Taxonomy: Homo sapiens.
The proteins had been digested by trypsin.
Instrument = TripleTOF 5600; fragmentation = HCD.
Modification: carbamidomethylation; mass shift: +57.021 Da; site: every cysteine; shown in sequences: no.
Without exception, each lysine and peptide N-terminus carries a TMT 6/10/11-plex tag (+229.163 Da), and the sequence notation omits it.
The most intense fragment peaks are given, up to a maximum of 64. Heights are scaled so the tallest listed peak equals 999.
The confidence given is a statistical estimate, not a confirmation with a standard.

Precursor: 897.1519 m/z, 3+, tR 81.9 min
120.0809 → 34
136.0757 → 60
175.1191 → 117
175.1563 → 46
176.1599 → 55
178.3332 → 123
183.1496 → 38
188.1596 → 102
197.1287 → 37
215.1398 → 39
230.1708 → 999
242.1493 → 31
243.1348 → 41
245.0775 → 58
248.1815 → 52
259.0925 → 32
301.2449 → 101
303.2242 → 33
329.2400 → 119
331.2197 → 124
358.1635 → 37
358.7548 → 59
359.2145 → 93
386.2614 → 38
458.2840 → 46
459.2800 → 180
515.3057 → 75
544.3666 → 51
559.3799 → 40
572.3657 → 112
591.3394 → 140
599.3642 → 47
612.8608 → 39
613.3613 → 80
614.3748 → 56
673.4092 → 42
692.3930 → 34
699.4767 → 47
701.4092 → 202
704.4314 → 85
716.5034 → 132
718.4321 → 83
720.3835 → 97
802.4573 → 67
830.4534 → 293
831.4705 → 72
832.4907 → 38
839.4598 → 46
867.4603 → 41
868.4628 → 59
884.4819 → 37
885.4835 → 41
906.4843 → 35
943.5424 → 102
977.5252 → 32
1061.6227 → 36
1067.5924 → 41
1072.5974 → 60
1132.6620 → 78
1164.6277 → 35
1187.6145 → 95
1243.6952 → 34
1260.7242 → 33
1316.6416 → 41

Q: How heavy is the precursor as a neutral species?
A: The m/z less the proton mass (1.00728), all multiplied by 3, is 2688.434 Da.

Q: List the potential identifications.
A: TQLEELEDELQATEDAKLR, probability 0.99

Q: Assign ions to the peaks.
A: [(175.12, "y1"), (230.17, "intact tag"), (303.22, "a1"), (331.22, "b1"), (358.16, "int(LED)"), (358.75, "y4^2"), (459.28, "b2"), (544.37, "a3"), (572.37, "b3"), (673.41, "a4"), (699.48, "y4-NH3"), (701.41, "b4"), (716.50, "y4"), (802.46, "a5"), (830.45, "b5"), (943.54, "b6"), (1061.62, "y7"), (1132.66, "y8"), (1187.61, "b8"), (1243.70, "y9-NH3"), (1260.72, "y9"), (1316.64, "b9")]
Further peaks fit a co-eluting peptide: EVGVYEALKDDSWLKGEFVTTVQQR (4+, m/z 897.00): b2 458.28, b3 515.31, b4 614.37, y7 831.47, b6 906.48, b7 977.53